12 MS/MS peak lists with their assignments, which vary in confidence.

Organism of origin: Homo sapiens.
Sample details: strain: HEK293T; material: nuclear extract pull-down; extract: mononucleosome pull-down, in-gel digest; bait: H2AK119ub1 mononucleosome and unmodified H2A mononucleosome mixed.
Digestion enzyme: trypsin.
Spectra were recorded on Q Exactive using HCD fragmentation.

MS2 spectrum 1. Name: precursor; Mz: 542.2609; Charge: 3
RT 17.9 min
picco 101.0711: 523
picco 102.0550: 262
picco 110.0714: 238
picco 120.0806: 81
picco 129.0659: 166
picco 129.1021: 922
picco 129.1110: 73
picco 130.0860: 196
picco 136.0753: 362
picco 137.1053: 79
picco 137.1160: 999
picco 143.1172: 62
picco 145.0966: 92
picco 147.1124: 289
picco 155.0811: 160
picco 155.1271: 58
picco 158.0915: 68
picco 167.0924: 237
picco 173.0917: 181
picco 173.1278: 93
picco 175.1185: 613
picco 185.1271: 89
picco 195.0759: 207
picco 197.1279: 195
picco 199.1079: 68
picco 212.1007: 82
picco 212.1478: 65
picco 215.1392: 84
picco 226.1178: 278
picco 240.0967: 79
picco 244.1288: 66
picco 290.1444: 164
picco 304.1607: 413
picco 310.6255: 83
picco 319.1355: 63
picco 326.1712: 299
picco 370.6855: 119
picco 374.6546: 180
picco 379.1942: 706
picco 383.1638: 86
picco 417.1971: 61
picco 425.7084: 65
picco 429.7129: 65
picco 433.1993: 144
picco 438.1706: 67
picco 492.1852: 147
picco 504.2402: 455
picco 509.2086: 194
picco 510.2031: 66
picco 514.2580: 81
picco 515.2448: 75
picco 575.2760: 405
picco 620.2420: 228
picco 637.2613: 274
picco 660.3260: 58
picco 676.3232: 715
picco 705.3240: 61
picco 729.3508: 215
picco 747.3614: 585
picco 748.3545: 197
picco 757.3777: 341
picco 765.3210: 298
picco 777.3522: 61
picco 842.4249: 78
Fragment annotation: y(1) (175.12), y(2) (304.16), y(3) (433.20), y(4) (504.24), y(5) (575.28), y(6) (676.32), y(7) (747.36), b(3) (438.17), b(4) (509.21), b(5) (637.26), b(5)^2 (319.14), b(6) (765.32), b(6)^2 (383.16), y(1)-17 (158.09), y(7)-18 (729.35), y(8)-18 (842.42), b(4)-17 (492.19), b(5)-17 (620.24), b(5)-17^2 (310.63), b(6)-17^2 (374.65), a(1) (101.07), int. AT-28 (145.10), int. AT-18 (155.08), int. AT (173.09), int. LA (185.13), int. ATA-18 (226.12), int. ATA (244.13), imm E (102.06), imm H (110.07)
Peptide: QDH(+57.02)AQQLATAAEER [less likely]; alternatively QD(+57.02)HAQQLATAAEER [less likely]; alternatively (+57.02)-QDHAQQLATAAEER [less likely]

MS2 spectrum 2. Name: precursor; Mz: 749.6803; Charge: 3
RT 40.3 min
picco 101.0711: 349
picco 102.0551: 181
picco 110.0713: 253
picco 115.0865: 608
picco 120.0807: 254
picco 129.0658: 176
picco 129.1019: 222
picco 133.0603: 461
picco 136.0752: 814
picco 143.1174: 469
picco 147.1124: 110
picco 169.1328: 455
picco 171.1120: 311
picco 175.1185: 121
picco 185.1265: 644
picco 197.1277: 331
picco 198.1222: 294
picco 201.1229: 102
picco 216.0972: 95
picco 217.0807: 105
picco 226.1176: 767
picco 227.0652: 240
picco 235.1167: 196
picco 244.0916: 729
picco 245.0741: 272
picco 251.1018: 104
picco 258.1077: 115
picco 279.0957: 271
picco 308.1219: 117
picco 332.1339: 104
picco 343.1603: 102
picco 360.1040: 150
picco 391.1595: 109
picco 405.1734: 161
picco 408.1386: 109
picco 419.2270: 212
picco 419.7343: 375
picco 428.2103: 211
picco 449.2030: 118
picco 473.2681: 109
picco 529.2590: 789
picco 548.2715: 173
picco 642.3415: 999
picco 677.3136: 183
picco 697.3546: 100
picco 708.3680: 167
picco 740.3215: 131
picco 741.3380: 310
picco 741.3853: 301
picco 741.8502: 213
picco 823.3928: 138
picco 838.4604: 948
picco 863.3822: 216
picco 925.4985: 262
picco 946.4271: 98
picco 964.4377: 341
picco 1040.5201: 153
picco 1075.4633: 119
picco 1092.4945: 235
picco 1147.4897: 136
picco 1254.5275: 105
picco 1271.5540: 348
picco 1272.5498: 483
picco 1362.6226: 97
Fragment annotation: y(1) (185.13), y(3) (428.21), y(4) (529.26), y(5) (642.34), y(7) (838.46), y(7)^2 (419.73), y(8) (925.50), y(9) (1040.52), b(2) (171.11), b(4) (449.20), a(2) (143.12), int. DED (360.10), int. YDE (408.14), imm Q (101.07), imm E (102.06), imm Y (136.08)
Peptide: AVYDEQGTVDEDSPVLTQDR(+10.01) [highly likely]
Modifications: a heavy SILAC label on R20 | Share of listed intensity explained: 38% | Source protein: DnaJ homolog subfamily C member 9 (DNAJC9, Q8WXX5) | Organism: Homo sapiens

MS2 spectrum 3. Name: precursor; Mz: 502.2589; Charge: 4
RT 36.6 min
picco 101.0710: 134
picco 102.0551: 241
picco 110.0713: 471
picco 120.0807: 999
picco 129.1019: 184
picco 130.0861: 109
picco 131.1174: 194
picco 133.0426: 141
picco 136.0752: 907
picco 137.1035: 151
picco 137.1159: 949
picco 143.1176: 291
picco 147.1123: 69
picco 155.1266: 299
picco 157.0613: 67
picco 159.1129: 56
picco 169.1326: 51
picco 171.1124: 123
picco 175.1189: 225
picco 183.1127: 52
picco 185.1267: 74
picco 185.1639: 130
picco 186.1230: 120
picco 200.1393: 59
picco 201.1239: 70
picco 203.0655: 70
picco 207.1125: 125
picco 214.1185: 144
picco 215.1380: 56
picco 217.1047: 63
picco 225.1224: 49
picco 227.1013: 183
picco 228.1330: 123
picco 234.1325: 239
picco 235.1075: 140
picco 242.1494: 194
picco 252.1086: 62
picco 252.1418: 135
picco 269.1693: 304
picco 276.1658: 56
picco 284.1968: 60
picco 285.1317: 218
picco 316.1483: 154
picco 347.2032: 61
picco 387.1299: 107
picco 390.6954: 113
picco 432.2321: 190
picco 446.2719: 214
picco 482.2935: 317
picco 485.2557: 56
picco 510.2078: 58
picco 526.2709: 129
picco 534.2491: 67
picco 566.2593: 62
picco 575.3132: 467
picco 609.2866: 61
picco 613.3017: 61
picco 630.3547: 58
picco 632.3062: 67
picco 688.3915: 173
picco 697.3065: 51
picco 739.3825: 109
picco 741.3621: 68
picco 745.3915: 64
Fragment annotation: y(1) (155.13), y(2) (269.17), y(3) (432.23), y(4)^2 (252.14), y(5) (632.31), y(6) (745.39), y(9)^2 (566.26), b(2) (242.15), b(4) (526.27), b(6) (739.38), y(1)-18 (137.12), y(4)-18 (485.26), b(2)-17 (225.12), int. PEC(+57.02) (387.13), imm Q (101.07), imm E (102.06), imm H (110.07), imm F (120.08), imm C(cam) (133.04), imm Y (136.08)
Peptide: LQFHNVK(+8.01)PEC(+57.02)LEAYNK(+8.01) [almost certain]
Modifications: a heavy SILAC label on K7, carbamidomethylation on C10 and a heavy SILAC label on K16 | Share of listed intensity explained: 51% | Source protein: Protein NipSnap homolog 2 (NIPSNAP2, O75323) | Organism: Homo sapiens

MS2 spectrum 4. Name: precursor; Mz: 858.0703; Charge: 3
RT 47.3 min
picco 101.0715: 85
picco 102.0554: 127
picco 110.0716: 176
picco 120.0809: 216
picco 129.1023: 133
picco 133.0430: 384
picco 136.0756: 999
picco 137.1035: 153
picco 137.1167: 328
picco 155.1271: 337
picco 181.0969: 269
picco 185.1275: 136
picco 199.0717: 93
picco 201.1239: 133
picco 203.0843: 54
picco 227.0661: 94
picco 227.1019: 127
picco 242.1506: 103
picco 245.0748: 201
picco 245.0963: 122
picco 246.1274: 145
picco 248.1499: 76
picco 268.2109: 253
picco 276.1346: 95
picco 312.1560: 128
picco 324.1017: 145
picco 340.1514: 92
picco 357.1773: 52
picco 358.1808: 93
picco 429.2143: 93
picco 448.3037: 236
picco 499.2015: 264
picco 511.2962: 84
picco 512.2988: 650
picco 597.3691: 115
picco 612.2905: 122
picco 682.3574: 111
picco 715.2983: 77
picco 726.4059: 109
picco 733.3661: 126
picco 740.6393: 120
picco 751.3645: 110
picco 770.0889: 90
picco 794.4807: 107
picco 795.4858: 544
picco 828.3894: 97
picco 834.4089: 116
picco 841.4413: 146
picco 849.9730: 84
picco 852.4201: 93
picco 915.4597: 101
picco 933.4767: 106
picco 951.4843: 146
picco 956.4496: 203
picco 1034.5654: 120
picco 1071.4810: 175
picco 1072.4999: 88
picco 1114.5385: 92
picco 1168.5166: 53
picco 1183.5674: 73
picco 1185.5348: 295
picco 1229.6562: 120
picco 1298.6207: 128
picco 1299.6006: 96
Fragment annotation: y(1) (155.13), y(2) (268.21), y(5) (597.37), y(6) (726.41), y(7) (841.44), y(8) (956.45), y(9) (1071.48), y(10) (1185.53), y(11) (1298.62), b(2) (245.07), b(6) (751.36), b(7) (852.42), b(8) (951.48), b(9) (1114.54), y(1)-18 (137.12), y(10)-17 (1168.52), b(2)-18 (227.07), b(3)-18 (340.15), b(6)-18 (733.37), b(7)-18 (834.41), b(8)-18 (933.48), a(1) (102.06), int. DIQ (357.18), imm Q (101.07), imm C(cam) (133.04), imm Y (136.08)
Peptide: EDIQK(+8.01)ETVYC(+57.02)LNDDDETEVLK(+8.01) [almost certain]
Modifications: a heavy SILAC label on K5, carbamidomethylation on C10 and a heavy SILAC label on K21 | Share of listed intensity explained: 47% | Source protein: X-ray repair cross-complementing protein 5 (XRCC5, P13010) | Organism: Homo sapiens

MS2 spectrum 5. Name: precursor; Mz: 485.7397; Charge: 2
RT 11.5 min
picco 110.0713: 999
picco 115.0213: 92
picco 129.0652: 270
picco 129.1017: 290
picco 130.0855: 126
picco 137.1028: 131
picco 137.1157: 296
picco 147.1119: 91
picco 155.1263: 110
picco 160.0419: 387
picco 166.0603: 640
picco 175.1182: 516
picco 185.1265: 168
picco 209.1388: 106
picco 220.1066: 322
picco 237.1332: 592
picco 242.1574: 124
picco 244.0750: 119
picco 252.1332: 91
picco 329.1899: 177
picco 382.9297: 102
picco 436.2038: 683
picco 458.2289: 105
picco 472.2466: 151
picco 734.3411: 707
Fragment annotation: y(1) (155.13), y(2) (242.16), y(3) (329.19), y(4) (458.23), y(6) (734.34), y(7)^2 (436.20), b(2) (237.13), y(1)-18 (137.12), a(2) (209.14), imm H (110.07)
Peptide: VHFEESSK(+8.01) [almost certain]
Modifications: a heavy SILAC label on K8 | Share of listed intensity explained: 53% | Source protein: X-ray repair cross-complementing protein 6 (XRCC6, P12956) | Organism: Homo sapiens

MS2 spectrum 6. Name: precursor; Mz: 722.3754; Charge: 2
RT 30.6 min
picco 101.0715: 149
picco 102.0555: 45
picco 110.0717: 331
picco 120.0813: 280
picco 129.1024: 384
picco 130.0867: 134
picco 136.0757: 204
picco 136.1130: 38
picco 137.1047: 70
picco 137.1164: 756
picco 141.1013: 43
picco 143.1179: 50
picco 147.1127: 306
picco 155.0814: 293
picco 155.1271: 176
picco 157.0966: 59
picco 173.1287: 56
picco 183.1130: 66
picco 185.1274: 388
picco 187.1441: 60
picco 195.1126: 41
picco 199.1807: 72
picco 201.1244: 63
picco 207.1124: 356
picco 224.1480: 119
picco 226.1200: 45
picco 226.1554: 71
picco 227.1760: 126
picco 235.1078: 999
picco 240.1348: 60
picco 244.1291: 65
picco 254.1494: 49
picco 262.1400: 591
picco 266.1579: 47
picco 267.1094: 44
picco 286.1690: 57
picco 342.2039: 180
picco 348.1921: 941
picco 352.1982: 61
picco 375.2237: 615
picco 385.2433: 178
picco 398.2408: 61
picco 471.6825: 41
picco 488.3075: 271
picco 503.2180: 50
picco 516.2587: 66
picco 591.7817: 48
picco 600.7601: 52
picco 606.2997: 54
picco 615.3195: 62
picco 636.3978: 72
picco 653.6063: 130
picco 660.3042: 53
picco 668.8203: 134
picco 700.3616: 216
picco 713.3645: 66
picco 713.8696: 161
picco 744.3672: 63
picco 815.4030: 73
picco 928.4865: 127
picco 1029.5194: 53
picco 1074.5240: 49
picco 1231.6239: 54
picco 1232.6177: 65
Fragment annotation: y(1) (155.13), y(2) (286.17), y(6) (744.37), y(7) (815.40), b(2) (224.15), b(4) (516.26), b(8) (928.49), b(9) (1029.52), y(1)-18 (137.12), parent-18^2 (713.36), parent-17^2 (713.87), imm E (102.06), imm Y (136.08)
Peptide: SK(+8.01)YEIAVETEMK(+8.01) [more likely than not]

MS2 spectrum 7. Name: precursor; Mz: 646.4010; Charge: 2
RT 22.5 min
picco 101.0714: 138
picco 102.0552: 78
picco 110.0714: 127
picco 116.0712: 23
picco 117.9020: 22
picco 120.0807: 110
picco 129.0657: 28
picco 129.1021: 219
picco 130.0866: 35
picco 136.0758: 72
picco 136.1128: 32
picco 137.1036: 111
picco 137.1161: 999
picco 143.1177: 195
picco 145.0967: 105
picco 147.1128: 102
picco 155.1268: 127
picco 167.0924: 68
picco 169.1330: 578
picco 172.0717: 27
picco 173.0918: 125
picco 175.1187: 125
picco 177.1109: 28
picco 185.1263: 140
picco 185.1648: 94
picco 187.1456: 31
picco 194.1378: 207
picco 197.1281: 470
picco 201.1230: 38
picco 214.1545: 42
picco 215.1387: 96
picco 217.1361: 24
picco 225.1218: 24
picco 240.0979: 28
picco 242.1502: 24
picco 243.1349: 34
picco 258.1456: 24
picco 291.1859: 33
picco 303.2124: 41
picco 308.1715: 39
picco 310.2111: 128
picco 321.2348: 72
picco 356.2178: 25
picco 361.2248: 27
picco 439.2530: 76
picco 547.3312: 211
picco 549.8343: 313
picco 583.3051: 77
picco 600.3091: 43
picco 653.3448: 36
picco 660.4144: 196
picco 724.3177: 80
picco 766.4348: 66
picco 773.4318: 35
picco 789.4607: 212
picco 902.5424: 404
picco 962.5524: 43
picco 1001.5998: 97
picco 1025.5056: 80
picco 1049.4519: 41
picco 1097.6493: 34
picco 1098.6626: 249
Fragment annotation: y(1) (155.13), y(2) (321.23), y(4) (547.33), y(5) (660.41), y(6) (789.46), y(7) (902.54), y(9) (1098.66), y(9)^2 (549.83), b(2) (194.14), y(1)-18 (137.12), b(2)-17 (177.11), int. PVL (310.21), int. LEL (356.22), int. PVLE (439.25), imm E (102.06)
Peptide: GK(+8.01)PVLELPER(+10.01)K(+8.01) [almost certain]
Modifications: a heavy SILAC label on K2, a heavy SILAC label on R10 and a heavy SILAC label on K11 | Share of listed intensity explained: 45% | Source protein: Helicase-like transcription factor (HLTF, Q14527) | Organism: Homo sapiens

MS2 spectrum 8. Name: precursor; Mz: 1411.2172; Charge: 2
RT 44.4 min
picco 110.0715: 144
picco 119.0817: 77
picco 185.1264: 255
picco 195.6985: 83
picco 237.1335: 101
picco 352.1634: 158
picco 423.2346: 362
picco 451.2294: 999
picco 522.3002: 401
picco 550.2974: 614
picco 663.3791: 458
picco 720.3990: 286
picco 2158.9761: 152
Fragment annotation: y(1) (185.13), b(4) (451.23), b(5) (550.30), b(6) (663.38), b(7) (720.40), y(4)-18 (522.30), a(4) (423.23), int. HV (237.13), imm H (110.07)
Peptide: VVDHVLGPLNSSTSLGQNTSTSSNLQR(+10.01) [about even]

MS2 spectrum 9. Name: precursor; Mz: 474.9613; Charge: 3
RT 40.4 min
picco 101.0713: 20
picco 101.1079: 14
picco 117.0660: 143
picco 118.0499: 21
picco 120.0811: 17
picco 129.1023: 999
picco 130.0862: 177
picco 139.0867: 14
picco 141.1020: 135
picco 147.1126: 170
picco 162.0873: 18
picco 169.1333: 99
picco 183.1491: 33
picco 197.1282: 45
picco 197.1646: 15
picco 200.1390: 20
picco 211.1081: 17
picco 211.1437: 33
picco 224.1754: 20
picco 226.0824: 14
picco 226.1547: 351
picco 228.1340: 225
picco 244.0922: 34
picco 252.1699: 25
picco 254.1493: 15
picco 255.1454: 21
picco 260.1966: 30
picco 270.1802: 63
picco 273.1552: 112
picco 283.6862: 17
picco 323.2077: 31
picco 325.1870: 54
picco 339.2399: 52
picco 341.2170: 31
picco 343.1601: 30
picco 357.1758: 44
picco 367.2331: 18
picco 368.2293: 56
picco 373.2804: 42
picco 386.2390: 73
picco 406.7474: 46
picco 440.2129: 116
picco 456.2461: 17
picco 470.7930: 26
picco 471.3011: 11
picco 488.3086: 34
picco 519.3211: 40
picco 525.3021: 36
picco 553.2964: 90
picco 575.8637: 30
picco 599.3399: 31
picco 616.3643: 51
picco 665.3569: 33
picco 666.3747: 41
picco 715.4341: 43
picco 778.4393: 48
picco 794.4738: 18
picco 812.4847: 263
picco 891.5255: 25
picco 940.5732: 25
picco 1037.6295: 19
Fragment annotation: y(1) (147.11), y(2) (260.20), y(3) (373.28), y(4) (488.31), y(5) (616.36), y(6) (715.43), y(7) (812.48), y(7)^2 (406.75), y(8) (940.57), y(8)^2 (470.79), y(9) (1037.63), y(9)^2 (519.32), y(10)^2 (575.86), b(2) (273.16), b(3) (386.24), y(1)-18 (129.10), y(1)-17 (130.09), y(5)-17 (599.34), y(7)-18 (794.47), b(2)-18 (255.15), b(3)-18 (368.23), a(1) (117.07), int. PKP (323.21), int. PVQ (325.19), int. KLP (339.24), int. VQD (343.16), int. QDL (357.18), int. PVQD (440.21), int. VQDL (456.25), int. PVQDL (553.30), int. PKPVQD (665.36), imm Q (101.07), imm K (101.11)
Peptide: (+57.02)-SKLPKPVQDLIK [about even]; alternatively SK(+57.02)LPKPVQDLIK [less likely]

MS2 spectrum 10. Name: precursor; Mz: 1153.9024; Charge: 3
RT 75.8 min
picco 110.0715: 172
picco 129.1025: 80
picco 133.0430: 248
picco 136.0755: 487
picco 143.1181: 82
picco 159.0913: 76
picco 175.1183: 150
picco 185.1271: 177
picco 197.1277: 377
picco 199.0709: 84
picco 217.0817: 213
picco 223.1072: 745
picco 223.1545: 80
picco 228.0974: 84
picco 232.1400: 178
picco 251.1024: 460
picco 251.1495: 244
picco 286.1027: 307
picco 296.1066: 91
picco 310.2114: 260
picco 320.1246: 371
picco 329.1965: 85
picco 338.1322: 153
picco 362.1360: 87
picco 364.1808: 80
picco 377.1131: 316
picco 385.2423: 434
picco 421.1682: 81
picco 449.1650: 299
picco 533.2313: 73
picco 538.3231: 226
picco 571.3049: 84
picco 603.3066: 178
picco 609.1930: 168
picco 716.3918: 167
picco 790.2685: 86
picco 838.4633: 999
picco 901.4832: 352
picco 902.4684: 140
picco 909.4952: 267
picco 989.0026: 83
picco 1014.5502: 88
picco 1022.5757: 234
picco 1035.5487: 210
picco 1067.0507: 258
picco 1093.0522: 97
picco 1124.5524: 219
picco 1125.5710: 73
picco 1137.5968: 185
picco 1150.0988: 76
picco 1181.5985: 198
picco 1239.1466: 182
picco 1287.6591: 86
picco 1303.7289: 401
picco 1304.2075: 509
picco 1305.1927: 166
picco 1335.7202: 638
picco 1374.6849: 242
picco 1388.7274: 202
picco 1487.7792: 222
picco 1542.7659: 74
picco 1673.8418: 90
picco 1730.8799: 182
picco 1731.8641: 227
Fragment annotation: y(1) (185.13), y(3) (385.24), y(5) (571.30), y(8) (838.46), y(9) (909.50), y(10) (1022.58), y(11) (1137.60), y(13) (1388.73), y(14) (1487.78), y(16) (1730.88), y(18)^2 (989.00), y(20)^2 (1067.05), y(21)^2 (1124.55), y(25)^2 (1335.72), b(2) (251.10), b(3) (338.13), b(6) (790.27), b(3)-18 (320.12), b(4)-18 (449.17), b(5)-18 (609.19), a(2) (223.11), int. PV (197.13), int. SE-18 (199.07), int. SE (217.08), int. PVL (310.21), int. PVLLD (538.32), imm C(cam) (133.04), imm Y (136.08), imm W (159.09)
Peptide: SYSEC(+57.02)YPVLLDGVM(+15.99)VGWVDK(+8.01)DLAPGIADSLR(+10.01) [highly likely]
Modifications: carbamidomethylation on C5, oxidation on M14, a heavy SILAC label on K20 and a heavy SILAC label on R31 | Share of listed intensity explained: 59% | Source protein: DNA-directed RNA polymerase I subunit RPA2 (POLR1B, Q9H9Y6) | Organism: Homo sapiens

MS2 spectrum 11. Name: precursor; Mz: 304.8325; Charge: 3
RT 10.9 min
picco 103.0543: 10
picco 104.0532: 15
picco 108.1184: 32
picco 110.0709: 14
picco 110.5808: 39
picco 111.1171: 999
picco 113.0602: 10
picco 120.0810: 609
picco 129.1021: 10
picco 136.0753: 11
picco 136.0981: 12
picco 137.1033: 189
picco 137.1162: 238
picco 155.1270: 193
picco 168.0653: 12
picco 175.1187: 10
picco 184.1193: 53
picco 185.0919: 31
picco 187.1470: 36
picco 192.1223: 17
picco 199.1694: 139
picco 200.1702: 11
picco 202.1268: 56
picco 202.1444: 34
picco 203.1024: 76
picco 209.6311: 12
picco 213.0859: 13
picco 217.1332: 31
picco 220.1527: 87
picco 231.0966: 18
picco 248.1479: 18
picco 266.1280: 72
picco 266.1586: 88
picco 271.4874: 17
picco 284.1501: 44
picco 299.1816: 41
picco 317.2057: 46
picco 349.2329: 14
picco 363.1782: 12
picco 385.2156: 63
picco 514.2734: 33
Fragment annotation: y(1) (155.13), y(3) (385.22), b(2) (284.15), y(1)-18 (137.12), y(2)-18 (266.16), y(4)-18 (514.27), b(2)-64 (220.15), b(3)-64 (317.21), imm M (104.05), imm F (120.08)
Peptide: K(+8.01)M(+15.99)PFTEK(+8.01) [highly likely]
Modifications: a heavy SILAC label on K1, oxidation on M2 and a heavy SILAC label on K7 | Share of listed intensity explained: 41% | Source protein: X-ray repair cross-complementing protein 6 (XRCC6, P12956) | Organism: Homo sapiens

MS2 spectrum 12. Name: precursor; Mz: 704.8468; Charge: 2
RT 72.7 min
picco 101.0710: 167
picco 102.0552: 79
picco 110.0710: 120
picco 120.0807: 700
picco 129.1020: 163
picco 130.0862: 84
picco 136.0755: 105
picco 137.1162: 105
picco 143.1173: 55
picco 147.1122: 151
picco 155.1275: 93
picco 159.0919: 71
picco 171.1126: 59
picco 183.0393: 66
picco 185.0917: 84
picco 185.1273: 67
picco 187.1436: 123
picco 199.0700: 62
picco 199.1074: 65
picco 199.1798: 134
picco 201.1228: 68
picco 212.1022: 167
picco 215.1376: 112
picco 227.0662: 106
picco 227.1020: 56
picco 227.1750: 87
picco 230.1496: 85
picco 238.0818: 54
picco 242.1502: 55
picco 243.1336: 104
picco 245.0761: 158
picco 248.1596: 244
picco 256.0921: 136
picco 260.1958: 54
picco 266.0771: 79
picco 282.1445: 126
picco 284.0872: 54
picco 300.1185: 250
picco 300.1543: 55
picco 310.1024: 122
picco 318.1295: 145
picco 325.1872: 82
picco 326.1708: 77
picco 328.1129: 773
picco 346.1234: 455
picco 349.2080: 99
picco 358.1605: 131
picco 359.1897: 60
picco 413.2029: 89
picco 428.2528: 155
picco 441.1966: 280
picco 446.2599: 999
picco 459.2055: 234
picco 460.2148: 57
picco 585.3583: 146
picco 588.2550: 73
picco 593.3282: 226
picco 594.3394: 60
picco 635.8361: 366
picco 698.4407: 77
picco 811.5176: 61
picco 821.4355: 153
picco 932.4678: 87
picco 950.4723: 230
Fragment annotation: y(1) (147.11), y(2) (248.16), y(3) (349.21), y(4) (446.26), y(5) (593.33), y(7) (821.44), y(8) (950.47), b(2) (245.08), b(3) (346.12), b(4) (459.21), b(5) (588.26), y(1)-18 (129.10), y(1)-17 (130.09), y(2)-18 (230.15), y(4)-18 (428.25), y(8)-18 (932.47), b(2)-18 (227.07), b(3)-18 (328.11), b(4)-18 (441.20), a(1) (102.06), a(3) (318.13), int. PT-28 (171.11), int. TL-28 (187.14), int. PT (199.11), int. TL (215.14), int. LE (243.13), int. PTT-18 (282.14), int. PTT (300.15), int. LED (358.16), imm F (120.08)
Peptide: (+27.99)-TDTLEDLFPTTK [highly likely]
Modifications: formylation on the N-terminus | Share of listed intensity explained: 66% | Source protein: X-ray repair cross-complementing protein 5 (XRCC5, P13010) | Organism: Homo sapiens